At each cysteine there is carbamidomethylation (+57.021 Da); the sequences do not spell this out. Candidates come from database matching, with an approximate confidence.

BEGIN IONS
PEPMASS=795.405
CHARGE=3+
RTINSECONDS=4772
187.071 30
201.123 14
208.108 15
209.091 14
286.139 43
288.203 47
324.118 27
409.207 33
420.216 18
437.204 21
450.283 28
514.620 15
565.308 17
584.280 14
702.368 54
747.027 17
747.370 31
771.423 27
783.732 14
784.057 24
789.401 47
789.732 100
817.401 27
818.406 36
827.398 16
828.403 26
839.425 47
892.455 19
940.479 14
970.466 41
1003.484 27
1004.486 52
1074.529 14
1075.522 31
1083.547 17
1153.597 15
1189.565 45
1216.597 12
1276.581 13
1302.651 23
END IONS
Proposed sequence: QPDLFKDIVNMLMHHDRFK [high]
Explained intensity: 48%; Bond coverage: 8 of 18; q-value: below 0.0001; Precursor neutral mass: 2383.193 Da; Residues whose order the peaks leave open: Q1-F5, D7-M11, R17-K19
Matched peaks:
b2-H2O: 208.108
b2-NH3: 209.091
b3-NH3: 324.118
y6(2+): 420.216
b4-NH3: 437.204
y3: 450.283
y4: 565.308
y5: 702.368
parent-H2O(3+): 789.401
parent-NH3(3+): 789.732
b7-NH3: 827.398
y13(2+): 828.403
y6: 839.425
y14(2+): 892.455
b8-NH3: 940.479
y7: 970.466
y8: 1083.547
b10-NH3: 1153.597

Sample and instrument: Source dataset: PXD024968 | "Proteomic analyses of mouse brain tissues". The sample was sourced from Mus musculus. Protein digestion was performed with trypsin. Instrument: Q Exactive HF (fragmentation by HCD).